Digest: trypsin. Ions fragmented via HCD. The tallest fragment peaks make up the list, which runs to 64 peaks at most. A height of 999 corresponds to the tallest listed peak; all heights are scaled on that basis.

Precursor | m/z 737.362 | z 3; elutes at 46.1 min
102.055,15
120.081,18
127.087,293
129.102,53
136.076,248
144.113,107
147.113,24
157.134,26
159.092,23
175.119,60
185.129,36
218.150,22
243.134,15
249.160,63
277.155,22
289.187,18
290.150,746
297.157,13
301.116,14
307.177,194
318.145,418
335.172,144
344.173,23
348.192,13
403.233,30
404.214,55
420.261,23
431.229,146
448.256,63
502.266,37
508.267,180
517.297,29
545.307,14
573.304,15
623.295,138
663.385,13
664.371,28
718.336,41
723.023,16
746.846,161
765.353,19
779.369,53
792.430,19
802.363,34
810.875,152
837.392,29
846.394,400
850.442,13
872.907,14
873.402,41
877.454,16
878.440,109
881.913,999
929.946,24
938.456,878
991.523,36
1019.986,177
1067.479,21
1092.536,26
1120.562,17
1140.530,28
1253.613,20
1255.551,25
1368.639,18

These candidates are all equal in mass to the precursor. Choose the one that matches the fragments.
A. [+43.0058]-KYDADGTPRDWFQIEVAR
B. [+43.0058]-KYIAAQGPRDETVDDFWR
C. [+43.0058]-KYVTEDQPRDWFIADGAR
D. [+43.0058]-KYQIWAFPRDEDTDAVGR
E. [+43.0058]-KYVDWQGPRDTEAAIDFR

Answer: B
Looking at matched b and y ions, we get 4 for A, 14 for B, 5 for C, 4 for D and 4 for E.

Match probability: 0.95
Ions assigned:
881.913  y15 2+
938.456  y16 2+
318.145  b2-NH3
846.394  y14 2+
136.076  imm. Y
307.177  a2
508.267  y3
1019.986  y17 2+
746.846  y12 2+
810.875  y13 2+
431.229  b3-NH3
335.172  b2
623.295  y4
144.113  a1
448.256  b3
249.160  int(YI-CO)
175.119  y1
873.402  y15-NH3 2+
718.336  y11 2+
502.266  b4-NH3
185.129  int(IA)
802.363  y13-NH3 2+
837.392  y6
157.134  int(IA-CO)
929.946  y16-NH3 2+
344.173  y2-NH3
159.092  imm. W
420.261  a3
277.155  int(YI)
1067.479  y8
120.081  imm. F
573.304  b5-NH3
102.055  imm. E
872.907  y15-H2O 2+
348.192  int(YIA)